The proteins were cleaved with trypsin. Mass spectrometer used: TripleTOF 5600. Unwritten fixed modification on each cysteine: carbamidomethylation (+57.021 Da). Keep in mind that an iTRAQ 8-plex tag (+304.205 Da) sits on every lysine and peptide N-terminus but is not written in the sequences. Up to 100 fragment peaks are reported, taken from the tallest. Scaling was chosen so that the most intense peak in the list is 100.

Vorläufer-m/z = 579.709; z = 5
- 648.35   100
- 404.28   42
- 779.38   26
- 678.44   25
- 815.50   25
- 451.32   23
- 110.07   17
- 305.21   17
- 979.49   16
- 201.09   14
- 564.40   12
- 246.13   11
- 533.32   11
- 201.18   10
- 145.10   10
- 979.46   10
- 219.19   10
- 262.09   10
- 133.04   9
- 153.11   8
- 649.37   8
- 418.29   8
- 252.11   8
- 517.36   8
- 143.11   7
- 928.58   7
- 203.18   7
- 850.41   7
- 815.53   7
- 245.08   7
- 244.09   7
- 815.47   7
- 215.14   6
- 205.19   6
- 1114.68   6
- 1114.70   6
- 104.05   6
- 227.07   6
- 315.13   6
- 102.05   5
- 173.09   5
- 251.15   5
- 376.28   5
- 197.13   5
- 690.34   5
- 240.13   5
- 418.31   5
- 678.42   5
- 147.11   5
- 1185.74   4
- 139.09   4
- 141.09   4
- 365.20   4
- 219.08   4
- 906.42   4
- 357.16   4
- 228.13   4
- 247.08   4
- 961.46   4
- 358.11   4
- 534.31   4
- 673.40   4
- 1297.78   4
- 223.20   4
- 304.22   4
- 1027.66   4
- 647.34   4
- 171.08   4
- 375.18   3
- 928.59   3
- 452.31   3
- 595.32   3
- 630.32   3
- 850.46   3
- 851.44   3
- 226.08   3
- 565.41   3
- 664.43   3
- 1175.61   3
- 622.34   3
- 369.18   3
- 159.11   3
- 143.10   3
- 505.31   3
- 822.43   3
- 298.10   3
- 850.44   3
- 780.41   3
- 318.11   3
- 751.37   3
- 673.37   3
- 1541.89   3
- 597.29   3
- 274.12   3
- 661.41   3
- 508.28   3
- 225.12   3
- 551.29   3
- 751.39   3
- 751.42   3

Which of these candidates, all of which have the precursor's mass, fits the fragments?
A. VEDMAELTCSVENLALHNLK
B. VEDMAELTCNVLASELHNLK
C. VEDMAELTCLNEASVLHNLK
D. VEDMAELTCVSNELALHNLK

(C)
The b and y ions that match come to 12 for A, 12 for B, 15 for C and 12 for D.

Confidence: firm, 99%
Interpreted peaks:
* 102.05 = Imm-E
* 104.05 = Imm-M
* 110.07 = Imm-H
* 133.04 = Imm-C(cam)
* 173.09 = internal-AE-CO
* 201.09 = internal-AE
* 215.14 = internal-LT
* 219.08 = internal-DM-CO
* 228.13 = internal-LN
* 245.08 = internal-ED
* 246.13 = internal-CL-CO
* 247.08 = internal-DM
* 251.15 = internal-LH
* 252.11 = internal-HN
* 262.09 = internal-TC
* 274.12 = internal-CL
* 305.21 = whole tag
* 315.13 = internal-NEA
* 318.11 = internal-DMA
* 376.28 = a1
* 404.28 = b1
* 451.32 = y1
* 533.32 = b2
* 564.40 = y2
* 648.35 = b3
* 649.37 = y9-NH3 2+
* 661.41 = y3-NH3
* 678.44 = y3
* 751.39 = a4
* 779.38 = b4
* 815.50 = y4
* 822.43 = a5
* 850.44 = b5
* 928.59 = y5
* 961.46 = b6-H2O
* 979.46 = b6
* 1027.66 = y6
* 1114.68 = y7
* 1175.61 = b8-H2O
* 1185.74 = y8
* 1541.89 = y11